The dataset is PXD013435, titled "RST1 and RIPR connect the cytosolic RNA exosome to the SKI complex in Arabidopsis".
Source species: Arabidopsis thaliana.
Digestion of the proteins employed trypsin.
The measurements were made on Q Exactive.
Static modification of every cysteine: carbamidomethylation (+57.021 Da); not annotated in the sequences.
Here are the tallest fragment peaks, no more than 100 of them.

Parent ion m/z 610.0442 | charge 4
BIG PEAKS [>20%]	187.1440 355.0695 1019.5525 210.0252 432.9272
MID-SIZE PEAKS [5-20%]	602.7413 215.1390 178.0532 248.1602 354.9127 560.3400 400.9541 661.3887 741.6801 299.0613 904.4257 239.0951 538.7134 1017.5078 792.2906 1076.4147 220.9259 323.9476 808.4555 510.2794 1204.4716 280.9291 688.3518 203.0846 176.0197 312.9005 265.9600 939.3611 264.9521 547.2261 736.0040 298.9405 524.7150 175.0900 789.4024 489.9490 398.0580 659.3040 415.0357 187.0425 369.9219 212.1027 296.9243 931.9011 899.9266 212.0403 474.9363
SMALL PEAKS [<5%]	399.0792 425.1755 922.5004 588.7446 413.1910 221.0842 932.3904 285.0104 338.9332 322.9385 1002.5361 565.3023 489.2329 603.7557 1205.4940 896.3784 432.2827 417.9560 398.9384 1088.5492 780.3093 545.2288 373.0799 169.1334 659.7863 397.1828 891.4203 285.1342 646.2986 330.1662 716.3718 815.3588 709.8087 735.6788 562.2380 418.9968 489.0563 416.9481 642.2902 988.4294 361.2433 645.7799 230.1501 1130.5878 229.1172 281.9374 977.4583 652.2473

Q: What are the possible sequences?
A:
1. TLDTAHHDDFHQPNFTGAAITK, secure

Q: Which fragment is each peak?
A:
248.1602	y2
361.2433	y3
432.2827	y4
560.3400	y6
661.3887	y7
808.4555	y8
922.5004	y9
1019.5525	y10
510.2794	y10^2+
716.3718	y13^2+
899.9266	y16^2+
741.6801	y20^3+
215.1390	b2
330.1662	b3
645.7799	b11^2+
709.8087	b12^2+
815.3588	b14^2+
230.1501	y2-H2O
1002.5361	y10-NH3
1130.5878	y11-NH3
565.3023	y11-H2O^2+
891.4203	y16-NH3^2+
187.1440	a2
413.1910	internal FHQ
425.1755	internal DTAH

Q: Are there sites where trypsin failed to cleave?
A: There are none.

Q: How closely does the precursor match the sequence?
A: Calc. m/z 610.0437, error +0.8 ppm.

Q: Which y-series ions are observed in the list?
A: y2, y3, y4, y6, y7, y8, y9, y10, y13, y16 and y20.

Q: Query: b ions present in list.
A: b2, b3, b11, b12 and b14.